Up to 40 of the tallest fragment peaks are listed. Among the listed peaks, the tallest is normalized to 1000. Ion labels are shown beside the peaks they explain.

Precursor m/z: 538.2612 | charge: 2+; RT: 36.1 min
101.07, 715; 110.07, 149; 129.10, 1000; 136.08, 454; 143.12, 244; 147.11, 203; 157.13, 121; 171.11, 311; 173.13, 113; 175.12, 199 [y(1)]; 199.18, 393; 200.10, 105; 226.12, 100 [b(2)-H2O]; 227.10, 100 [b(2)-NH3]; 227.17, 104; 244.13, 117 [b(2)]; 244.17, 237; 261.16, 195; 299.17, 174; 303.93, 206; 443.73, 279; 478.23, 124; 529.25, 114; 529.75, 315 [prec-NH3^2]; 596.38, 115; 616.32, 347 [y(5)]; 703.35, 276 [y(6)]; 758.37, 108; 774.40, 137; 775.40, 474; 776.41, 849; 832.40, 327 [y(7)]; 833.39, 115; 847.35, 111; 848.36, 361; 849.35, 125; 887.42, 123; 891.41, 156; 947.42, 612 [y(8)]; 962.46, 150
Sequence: KDESPASWR - 99%
Modified residues: none | Formula: C46H70N14O16 | Calculated mass: 1074.5094 Da | Matched intensity: 23% | Backbone bonds with an ion: 5 of 8 | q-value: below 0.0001 | Protein: Protein phosphatase 1 regulatory subunit 12A (Ppp1r12a, Q9DBR7) | Residues: 429-437 | Observed mass: 1074.508 Da

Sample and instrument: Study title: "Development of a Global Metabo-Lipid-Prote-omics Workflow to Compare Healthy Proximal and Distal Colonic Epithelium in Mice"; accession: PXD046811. Material from Mus musculus was analysed. Digestion was done with trypsin. Fragmentation by HCD; spectra measured on Q Exactive HF-X.